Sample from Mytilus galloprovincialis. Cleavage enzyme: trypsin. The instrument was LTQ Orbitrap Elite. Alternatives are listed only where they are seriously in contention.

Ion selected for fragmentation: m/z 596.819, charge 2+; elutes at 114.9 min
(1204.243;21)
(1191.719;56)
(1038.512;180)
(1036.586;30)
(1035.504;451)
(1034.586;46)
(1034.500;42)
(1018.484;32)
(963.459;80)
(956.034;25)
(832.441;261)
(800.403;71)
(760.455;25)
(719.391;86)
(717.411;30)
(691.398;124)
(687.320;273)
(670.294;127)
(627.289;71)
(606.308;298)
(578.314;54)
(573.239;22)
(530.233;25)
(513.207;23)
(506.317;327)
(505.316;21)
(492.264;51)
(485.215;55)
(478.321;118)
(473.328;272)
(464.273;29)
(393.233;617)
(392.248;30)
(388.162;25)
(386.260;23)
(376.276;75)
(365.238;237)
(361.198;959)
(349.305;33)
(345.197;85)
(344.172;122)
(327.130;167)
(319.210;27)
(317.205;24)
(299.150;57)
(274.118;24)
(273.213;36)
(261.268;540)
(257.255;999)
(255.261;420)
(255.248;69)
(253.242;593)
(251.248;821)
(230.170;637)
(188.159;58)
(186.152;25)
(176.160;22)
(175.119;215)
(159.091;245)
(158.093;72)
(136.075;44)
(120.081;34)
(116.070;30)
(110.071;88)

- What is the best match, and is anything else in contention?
  [TMT6plex]-YIPGGDWR
Reliability: 0.98

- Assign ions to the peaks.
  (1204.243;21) [unassigned]
(1191.719;56) [unassigned]
(1038.512;180) [unassigned]
(1036.586;30) [unassigned]
(1035.504;451) [unassigned]
(1034.586;46) [unassigned]
(1034.500;42) [unassigned]
(1018.484;32) [unassigned]
(963.459;80) [unassigned]
(956.034;25) [unassigned]
(832.441;261) [b6]
(800.403;71) [y7]
(760.455;25) [unassigned]
(719.391;86) [unassigned]
(717.411;30) [b5]
(691.398;124) [unassigned]
(687.320;273) [y6]
(670.294;127) [y6-NH3]
(627.289;71) [unassigned]
(606.308;298) [unassigned]
(578.314;54) [unassigned]
(573.239;22) [y5-NH3]
(530.233;25) [unassigned]
(513.207;23) [PGGDW internal]
(506.317;327) [b2]
(505.316;21) [unassigned]
(492.264;51) [unassigned]
(485.215;55) [unassigned]
(478.321;118) [a2]
(473.328;272) [unassigned]
(464.273;29) [unassigned]
(393.233;617) [b1]
(392.248;30) [unassigned]
(388.162;25) [unassigned]
(386.260;23) [unassigned]
(376.276;75) [unassigned]
(365.238;237) [a1]
(361.198;959) [y2]
(349.305;33) [unassigned]
(345.197;85) [unassigned]
(344.172;122) [y2-NH3]
(327.130;167) [PGGD internal]
(319.210;27) [unassigned]
(317.205;24) [unassigned]
(299.150;57) [unassigned]
(274.118;24) [unassigned]
(273.213;36) [unassigned]
(261.268;540) [unassigned]
(257.255;999) [unassigned]
(255.261;420) [unassigned]
(255.248;69) [unassigned]
(253.242;593) [unassigned]
(251.248;821) [unassigned]
(230.170;637) [whole tag]
(188.159;58) [unassigned]
(186.152;25) [unassigned]
(176.160;22) [unassigned]
(175.119;215) [y1]
(159.091;245) [imm. W]
(158.093;72) [y1-NH3]
(136.075;44) [imm. Y]
(120.081;34) [unassigned]
(116.070;30) [unassigned]
(110.071;88) [unassigned]

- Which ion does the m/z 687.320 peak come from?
  For m/z 687.320, the assignment is y6: the last 6 residues (PGGDWR), charge 1+.

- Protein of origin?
  C-type lectin domain-containing protein (MGAL_10B078117, A0A8B6BZF9), residues 92 to 99; it is shared, with other genes numbering 1.